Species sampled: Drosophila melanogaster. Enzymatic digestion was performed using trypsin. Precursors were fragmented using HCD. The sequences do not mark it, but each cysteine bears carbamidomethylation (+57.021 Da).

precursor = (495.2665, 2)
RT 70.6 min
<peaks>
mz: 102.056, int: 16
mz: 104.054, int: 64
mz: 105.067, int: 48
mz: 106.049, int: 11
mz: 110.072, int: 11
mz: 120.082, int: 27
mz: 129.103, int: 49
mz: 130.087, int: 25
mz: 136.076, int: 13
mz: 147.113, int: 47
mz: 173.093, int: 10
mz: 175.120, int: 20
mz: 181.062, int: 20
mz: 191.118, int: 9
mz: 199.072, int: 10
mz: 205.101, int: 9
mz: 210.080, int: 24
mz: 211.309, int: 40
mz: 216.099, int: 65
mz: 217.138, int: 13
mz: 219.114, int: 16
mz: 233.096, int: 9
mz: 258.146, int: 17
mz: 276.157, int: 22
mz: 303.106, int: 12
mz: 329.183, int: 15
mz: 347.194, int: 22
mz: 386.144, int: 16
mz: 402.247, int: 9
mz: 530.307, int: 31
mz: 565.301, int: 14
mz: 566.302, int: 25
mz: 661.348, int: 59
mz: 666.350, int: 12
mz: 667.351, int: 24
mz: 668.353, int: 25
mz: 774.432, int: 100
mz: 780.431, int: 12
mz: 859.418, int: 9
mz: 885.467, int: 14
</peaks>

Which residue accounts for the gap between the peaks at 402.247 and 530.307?
A gap of 128.060 fits glutamine (Q), residue mass 128.059.

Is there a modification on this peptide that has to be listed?
No reportable modification.

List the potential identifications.
SQLMQNIR, probability 99%

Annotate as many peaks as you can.
175.120 → y(1)
402.247 → y(3)
530.307 → y(4)
661.348 → y(5)
774.432 → y(6)
216.099 → b(2)
329.183 → b(3)
885.467 → y(7)-NH3
199.072 → b(2)-NH3
104.054 → immonium M

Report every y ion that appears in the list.
y1, y3, y4, y5 and y6.

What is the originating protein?
GH19483p (Dmel\CG9581, Q9W5W7), residues 98 to 105.

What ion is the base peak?
Identity of m/z 774.432: y(6) - the last 6 residues (LMQNIR), charge 1+.

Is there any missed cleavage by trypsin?
No missed cleavages.